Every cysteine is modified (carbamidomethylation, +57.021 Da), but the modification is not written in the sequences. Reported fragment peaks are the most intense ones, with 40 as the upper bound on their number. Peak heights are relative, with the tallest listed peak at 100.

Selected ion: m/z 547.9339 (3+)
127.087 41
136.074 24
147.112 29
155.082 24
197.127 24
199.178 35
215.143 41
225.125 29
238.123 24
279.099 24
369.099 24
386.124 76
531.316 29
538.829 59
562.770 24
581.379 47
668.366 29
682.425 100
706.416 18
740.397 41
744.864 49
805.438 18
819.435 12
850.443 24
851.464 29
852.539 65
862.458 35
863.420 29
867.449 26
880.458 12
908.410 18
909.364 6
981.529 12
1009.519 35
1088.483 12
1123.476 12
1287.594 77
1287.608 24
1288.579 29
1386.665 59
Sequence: GPTVYDFGHGLSYTK 0.99
PTMs: none
Precursor mass error: -2.2 ppm
Matched intensity: 30%
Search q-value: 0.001
Source protein: Probable beta-D-xylosidase 7 (LOC101512213, A0A1S3E7N7)
Stretches of unproven order: G1-P2, G8-H9, G10-T14
Peak identities: 1287.594 is y11, 1386.665 is y12, 127.087 is a2, 862.458 is y8, 1009.519 is y9, 147.112 is y1, 668.366 is y6, 136.074 is imm Y, 155.082 is b2, 238.123 is b3-H2O, 562.770 is y10²⁺

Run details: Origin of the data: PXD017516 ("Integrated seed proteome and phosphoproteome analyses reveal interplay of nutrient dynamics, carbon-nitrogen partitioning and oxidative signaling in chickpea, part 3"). Sample organism: Cicer arietinum. Cleaved with trypsin. Recorded on TripleTOF 6600.